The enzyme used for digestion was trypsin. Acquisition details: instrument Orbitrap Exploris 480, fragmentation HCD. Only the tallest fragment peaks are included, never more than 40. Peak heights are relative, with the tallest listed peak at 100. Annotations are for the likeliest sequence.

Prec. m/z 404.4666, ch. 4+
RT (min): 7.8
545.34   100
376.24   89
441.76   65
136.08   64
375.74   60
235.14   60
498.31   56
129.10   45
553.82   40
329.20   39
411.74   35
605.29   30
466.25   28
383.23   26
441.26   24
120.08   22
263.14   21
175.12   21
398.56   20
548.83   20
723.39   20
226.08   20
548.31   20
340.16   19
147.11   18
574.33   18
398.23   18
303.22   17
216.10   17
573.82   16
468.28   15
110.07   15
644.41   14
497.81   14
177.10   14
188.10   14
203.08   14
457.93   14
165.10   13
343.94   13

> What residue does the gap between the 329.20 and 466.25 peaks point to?
The residue matching the gap of 137.05 is histidine (H), residue mass 137.06.

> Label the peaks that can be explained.
y3 at 329.20 | y7++ at 411.74 | y4 at 466.25 | y1 at 175.12 | y6 at 723.39 | b2-H2O at 226.08 | internal NPQ at 340.16 | y11++ 13C at 574.33 | a2 at 216.10 | y11++ at 573.82 | y8++ at 468.28 | H immonium at 110.07 | y13+++ at 457.93 | y3++ at 165.10

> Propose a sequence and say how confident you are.
ENPQGGPLVEKHPGR, probability 99%

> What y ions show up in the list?
y1, y3, y4, y6, y7, y8, y11 and y13.

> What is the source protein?
Pyridine nucleotide-disulfide oxidoreductase (C3Y92_14575, A0A4P6HMG7, Solidesulfovibrio carbinolicus), residues 489 to 503.

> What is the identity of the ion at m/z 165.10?
m/z 165.10: y3++, the last 3 residues (PGR), charge 2+.

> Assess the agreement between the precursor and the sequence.
Calculated m/z: 404.4641; error: +6.1 ppm.